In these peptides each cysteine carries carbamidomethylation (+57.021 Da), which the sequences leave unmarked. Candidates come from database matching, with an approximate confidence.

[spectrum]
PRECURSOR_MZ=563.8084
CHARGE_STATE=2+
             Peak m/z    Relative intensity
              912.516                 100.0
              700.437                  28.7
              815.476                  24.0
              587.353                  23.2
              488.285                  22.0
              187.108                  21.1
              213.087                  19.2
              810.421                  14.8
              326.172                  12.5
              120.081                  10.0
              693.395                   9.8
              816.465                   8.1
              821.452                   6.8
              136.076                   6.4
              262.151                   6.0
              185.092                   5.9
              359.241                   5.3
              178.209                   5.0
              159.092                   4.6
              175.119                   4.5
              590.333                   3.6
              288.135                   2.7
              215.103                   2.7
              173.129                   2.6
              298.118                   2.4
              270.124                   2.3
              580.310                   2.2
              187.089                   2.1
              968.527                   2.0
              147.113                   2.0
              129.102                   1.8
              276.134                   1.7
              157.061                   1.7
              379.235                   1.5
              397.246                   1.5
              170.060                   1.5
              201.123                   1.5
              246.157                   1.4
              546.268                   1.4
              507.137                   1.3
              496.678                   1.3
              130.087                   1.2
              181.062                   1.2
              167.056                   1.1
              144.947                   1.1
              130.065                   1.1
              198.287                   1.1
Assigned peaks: [(175.119, "y1"), (246.157, "y2"), (359.241, "y3"), (488.285, "y4"), (587.353, "y5"), (700.437, "y6"), (912.516, "y8"), (215.103, "b2"), (187.108, "a2"), (185.092, "internal-PD-CO"), (213.087, "internal-PD"), (326.172, "internal-PDL")]
Suggested sequence: DVPDLVEIAR (firm)
Backbone bonds with an ion: 7 of 9
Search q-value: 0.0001
From protein: Mitochondrial GTPase 1 (LOC113504956, A0A7E5WSJ6)
Protein positions: 291-300
Taxon: Trichoplusia ni
Order not shown by the fragments: D1-V2, P3-D4

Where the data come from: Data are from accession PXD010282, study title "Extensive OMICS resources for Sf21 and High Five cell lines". Species listed for the study: Spodoptera frugiperda and Trichoplusia ni. Sample details: strain: High Five; material: cells; extract: tryptic peptides, high pH reversed-phase prefractionated; method: MaxQuant Andromeda peak list, HCD FTMS. The digestion used trypsin. Fragments with a clear isotope pattern were recalculated as singly charged ions.